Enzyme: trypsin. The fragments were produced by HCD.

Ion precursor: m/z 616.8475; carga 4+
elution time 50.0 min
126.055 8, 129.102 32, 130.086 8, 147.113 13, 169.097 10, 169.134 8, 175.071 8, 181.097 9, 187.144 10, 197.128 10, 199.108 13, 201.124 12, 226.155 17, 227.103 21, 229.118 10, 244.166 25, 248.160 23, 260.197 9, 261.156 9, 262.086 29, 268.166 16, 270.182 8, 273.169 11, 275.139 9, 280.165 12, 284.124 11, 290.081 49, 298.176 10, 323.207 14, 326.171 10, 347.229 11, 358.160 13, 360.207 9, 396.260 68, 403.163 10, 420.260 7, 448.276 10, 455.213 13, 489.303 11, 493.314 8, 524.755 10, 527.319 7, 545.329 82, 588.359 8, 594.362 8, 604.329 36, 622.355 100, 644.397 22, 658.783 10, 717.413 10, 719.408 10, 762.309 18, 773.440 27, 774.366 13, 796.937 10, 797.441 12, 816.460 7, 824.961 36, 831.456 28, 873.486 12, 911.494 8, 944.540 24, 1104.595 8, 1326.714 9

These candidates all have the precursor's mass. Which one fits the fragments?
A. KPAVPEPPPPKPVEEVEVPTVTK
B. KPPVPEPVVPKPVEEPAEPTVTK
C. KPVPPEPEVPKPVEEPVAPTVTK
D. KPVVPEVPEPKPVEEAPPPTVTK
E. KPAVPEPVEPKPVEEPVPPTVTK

(A)

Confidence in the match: almost certain
Explained peaks: 129.102 y1-H2O, 130.086 y1-NH3, 147.113 y1, 169.097 int. PA, 169.134 int. VP-CO, 181.097 int. PT-H2O, 197.128 int. VP, 199.108 int. PT, 201.124 int. TV, 226.155 b2, 227.103 int. PE, 229.118 int. VE, 248.160 y2, 268.166 int. PAV, 273.169 y5²⁺, 280.165 b3-NH3, 298.176 int. VPT, 323.207 int. PPK, 326.171 int. VPE, 347.229 y3, 358.160 int. VEE, 360.207 b7²⁺, 396.260 b4, 420.260 int. PPPK, 448.276 y4, 455.213 int. PVEE, 493.314 b5, 527.319 y5-H2O, 545.329 y5, 594.362 a6, 622.355 b6, 644.397 y6, 719.408 b7, 773.440 y7, 796.937 b15²⁺, 797.441 b15²⁺ isotope, 816.460 b8, 824.961 y15²⁺, 873.486 y16²⁺, 1326.714 y12